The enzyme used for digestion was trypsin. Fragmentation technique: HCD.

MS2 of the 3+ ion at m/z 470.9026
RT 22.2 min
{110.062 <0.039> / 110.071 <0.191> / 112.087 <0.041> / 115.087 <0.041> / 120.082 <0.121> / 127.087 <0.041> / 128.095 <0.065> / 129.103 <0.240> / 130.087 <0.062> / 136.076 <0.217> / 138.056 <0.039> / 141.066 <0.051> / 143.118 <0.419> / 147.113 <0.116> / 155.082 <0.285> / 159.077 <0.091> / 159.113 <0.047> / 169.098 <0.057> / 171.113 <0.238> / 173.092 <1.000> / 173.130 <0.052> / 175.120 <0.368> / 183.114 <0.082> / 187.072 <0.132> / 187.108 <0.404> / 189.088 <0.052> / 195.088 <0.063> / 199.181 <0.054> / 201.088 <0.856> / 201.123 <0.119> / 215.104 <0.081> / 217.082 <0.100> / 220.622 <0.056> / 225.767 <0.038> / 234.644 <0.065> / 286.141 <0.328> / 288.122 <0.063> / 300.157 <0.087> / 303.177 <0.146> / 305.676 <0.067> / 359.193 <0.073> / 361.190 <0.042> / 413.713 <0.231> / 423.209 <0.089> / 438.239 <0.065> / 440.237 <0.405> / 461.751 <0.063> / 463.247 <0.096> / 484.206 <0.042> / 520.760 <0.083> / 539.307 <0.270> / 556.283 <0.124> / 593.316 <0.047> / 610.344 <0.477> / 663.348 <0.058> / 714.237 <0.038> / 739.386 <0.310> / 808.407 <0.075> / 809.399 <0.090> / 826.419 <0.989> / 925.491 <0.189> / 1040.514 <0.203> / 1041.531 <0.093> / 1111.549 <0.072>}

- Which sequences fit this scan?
  AEVADVSEAVHQR, probability 99%

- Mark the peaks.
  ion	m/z
imm H	110.071
imm R-NH3	112.087
int(VA-CO)	143.118
int(AD-CO)	159.077
int(VS-CO)	159.113
int(VS-H2O)	169.098
int(VA)	171.113
a2	173.092
y1	175.120
int(AD)	187.072
int(VS)	187.108
int(SE-CO)	189.088
b2	201.088
int(DV)	215.104
int(SE)	217.082
y3²⁺	220.622
int(VAD)	286.141
int(SEA)	288.122
b3	300.157
y2	303.177
y5²⁺	305.676
y6-H2O²⁺	361.190
y7²⁺	413.713
y3-NH3	423.209
y3	440.237
y8²⁺	463.247
y9²⁺	520.760
y4	539.307
y10²⁺	556.283
y5-NH3	593.316
y5	610.344
y6	739.386
y7-H2O	808.407
y7-NH3	809.399
y7	826.419
y8	925.491
y9	1040.514
y10	1111.549

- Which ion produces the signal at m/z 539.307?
  m/z: 539.307 | Ion: y4 | Description: the last 4 residues (VHQR), charge 1+

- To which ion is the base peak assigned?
  m/z 173.092 is a2: the first 2 residues (AE), charge 1+, minus CO.